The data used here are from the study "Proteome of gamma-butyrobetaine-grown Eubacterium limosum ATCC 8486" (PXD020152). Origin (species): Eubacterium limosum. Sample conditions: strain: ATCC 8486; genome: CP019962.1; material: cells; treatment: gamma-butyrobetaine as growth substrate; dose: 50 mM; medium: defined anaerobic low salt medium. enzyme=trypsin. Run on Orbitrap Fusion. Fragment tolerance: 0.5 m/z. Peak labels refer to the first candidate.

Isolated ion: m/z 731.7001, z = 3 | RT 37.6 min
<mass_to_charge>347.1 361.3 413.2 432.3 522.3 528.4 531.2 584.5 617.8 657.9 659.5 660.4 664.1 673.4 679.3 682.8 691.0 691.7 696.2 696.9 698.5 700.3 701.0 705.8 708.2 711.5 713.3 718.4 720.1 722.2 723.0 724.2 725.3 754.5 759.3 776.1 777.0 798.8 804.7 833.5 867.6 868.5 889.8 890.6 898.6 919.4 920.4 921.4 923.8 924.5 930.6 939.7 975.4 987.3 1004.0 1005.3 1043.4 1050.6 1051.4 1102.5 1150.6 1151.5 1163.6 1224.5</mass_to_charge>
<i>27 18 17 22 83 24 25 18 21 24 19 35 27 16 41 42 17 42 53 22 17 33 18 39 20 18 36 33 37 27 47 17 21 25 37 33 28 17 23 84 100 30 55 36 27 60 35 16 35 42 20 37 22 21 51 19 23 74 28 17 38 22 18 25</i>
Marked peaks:
347.1 y3 +N(deam)GR
531.2 y5 +AL
659.5 y6 +Q
700.3 y13^2
833.5 y16^2 +GPI
528.4 b5
1224.5 b13
867.6 b17^2
923.8 b18^2 +L
1050.6 y9-18
What it could be:
1) GIDIEGPIGADSVFYQALN(deam)GR (tentative, 45%)